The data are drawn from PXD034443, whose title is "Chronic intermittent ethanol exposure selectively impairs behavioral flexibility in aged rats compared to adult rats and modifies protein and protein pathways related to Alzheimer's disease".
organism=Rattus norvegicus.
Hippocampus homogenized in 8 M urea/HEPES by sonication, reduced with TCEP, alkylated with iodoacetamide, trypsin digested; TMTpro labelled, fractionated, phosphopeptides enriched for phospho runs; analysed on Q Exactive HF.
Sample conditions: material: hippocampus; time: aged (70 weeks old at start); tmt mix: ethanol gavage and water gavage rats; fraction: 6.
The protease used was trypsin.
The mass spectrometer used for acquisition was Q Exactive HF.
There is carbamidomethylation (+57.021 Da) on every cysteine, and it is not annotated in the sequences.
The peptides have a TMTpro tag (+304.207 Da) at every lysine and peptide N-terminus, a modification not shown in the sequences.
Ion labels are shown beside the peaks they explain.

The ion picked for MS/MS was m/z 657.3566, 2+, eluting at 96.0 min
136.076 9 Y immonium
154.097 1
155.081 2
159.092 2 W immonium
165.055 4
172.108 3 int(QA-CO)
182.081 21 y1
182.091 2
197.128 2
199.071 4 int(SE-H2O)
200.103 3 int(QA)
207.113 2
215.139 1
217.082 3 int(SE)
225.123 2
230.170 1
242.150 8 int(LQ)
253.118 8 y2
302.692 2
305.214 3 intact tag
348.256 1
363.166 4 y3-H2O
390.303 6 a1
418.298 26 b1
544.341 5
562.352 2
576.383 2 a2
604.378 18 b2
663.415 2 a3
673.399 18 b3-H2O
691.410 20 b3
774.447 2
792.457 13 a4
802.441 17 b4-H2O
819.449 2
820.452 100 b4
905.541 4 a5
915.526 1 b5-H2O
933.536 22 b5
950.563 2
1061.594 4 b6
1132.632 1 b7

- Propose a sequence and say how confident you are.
  IWSELQAY
Confidence: 0.99

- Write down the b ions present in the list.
  b1, b2, b3, b4, b5, b6 and b7.